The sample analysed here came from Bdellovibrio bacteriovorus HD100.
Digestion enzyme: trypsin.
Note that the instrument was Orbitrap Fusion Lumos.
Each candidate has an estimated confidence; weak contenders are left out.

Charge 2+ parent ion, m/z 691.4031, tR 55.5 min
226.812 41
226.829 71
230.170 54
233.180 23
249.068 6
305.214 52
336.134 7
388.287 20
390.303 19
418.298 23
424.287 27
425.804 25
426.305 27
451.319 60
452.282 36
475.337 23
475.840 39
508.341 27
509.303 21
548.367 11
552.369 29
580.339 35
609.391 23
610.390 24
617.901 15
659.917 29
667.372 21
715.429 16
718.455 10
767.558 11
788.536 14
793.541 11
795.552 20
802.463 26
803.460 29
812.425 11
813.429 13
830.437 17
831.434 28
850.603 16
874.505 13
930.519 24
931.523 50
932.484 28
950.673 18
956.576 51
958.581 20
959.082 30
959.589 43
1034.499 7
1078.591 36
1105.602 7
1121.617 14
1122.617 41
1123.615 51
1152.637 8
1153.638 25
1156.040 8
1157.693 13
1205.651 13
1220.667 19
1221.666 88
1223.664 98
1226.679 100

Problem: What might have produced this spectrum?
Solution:
  [+304.2071]-FGASYTK[+304.2071] (99%)

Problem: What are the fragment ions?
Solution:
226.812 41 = ?
226.829 71 = ?
230.170 54 = ?
233.180 23 = ?
249.068 6 = ?
305.214 52 = intact tag
336.134 7 = ?
388.287 20 = ?
390.303 19 = ?
418.298 23 = ?
424.287 27 = a1
425.804 25 = ?
426.305 27 = ?
451.319 60 = y1
452.282 36 = b1
475.337 23 = ?
475.840 39 = ?
508.341 27 = ?
509.303 21 = b2
548.367 11 = ?
552.369 29 = y2
580.339 35 = b3
609.391 23 = ?
610.390 24 = ?
617.901 15 = ?
659.917 29 = ?
667.372 21 = b4
715.429 16 = y3
718.455 10 = ?
767.558 11 = ?
788.536 14 = ?
793.541 11 = ?
795.552 20 = ?
802.463 26 = y4
803.460 29 = ?
812.425 11 = b5-H2O
813.429 13 = ?
830.437 17 = b5
831.434 28 = ?
850.603 16 = ?
874.505 13 = ?
930.519 24 = y6
931.523 50 = ?
932.484 28 = ?
950.673 18 = ?
956.576 51 = ?
958.581 20 = ?
959.082 30 = ?
959.589 43 = ?
1034.499 7 = ?
1078.591 36 = ?
1105.602 7 = ?
1121.617 14 = ?
1122.617 41 = ?
1123.615 51 = ?
1152.637 8 = ?
1153.638 25 = ?
1156.040 8 = ?
1157.693 13 = ?
1205.651 13 = ?
1220.667 19 = ?
1221.666 88 = ?
1223.664 98 = ?
1226.679 100 = ?

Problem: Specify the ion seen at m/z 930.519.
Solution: At m/z 930.519 the ion is y6, which denotes the last 6 residues (GASYTK), charge 1+.

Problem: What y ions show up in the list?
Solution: y1, y2, y3, y4 and y6.

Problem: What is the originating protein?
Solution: Uncharacterized protein (Bd1662, Q6MMG9), residues 105 to 111.